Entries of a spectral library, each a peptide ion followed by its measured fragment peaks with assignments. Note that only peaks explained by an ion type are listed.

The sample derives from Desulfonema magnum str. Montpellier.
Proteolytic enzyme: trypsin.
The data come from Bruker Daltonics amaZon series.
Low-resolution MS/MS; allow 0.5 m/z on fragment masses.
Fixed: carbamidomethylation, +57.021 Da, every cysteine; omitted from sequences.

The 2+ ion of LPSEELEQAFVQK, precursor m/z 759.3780
275.14 14 y2
357.21 10 y3-17
374.29 50 y3
521.45 94 y4
556.24 13 b5
592.41 36 y5
641.36 11 a6
654.31 10 y11^2+
669.49 10 b6
702.78 70 y12^2+
750.82 100 parent-18^2+
798.43 25 b7
849.54 44 y7
898.61 10 a8
926.45 14 b8
962.58 9 y8
997.70 15 b9
1243.84 18 b11
1244.78 13 b11 M+1
1371.74 10 b12
P(correct): 99%

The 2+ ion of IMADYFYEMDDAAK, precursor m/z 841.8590
719.81 22 y12^2+
761.21 13 y7-18
779.48 18 y7
832.56 58 parent-18^2+
886.41 13 b7-18
904.36 15 b7
942.50 100 y8
1033.57 17 b8
1034.41 12 b8 M+1
1089.59 16 y9
1164.41 30 b9
1438.61 25 y12
1536.41 17 b13
P(correct): 99%

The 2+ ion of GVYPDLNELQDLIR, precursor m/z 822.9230
175.02 3 y1
288.16 4 y2
516.41 7 y4
532.35 3 b5
645.37 9 b6
663.45 100 y11^2+
744.93 27 y12^2+
757.48 3 y6
758.41 2 y6 M+1
759.56 2 b7
886.60 3 y7
1000.70 6 y8
1001.45 2 b9
1113.59 3 y9
1129.64 2 b10
1228.81 3 y10
1325.85 13 y11
1471.88 3 y12-17
1472.76 3 y12-17 M+1
P(correct): 99%

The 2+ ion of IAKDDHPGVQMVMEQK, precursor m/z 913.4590
275.05 5 y2
313.24 2 b3
428.30 13 b4
535.20 9 y4
543.32 38 b5
680.37 51 b6
749.41 4 a7
757.63 10 y13^2+
765.43 3 y6
812.50 2 y14-18^2+
821.88 9 y14^2+
840.75 17 b15^2+
893.52 10 y7
904.66 100 parent-18^2+
933.52 3 b9
1049.65 2 y9
1128.81 4 y10-18
1130.00 2 y10-18 M+1
1146.72 48 y10
1265.86 2 y11-18
1283.80 46 y11
1291.78 4 b12
1398.80 21 y12
1513.75 3 y13
1551.85 26 b14
P(correct): 99%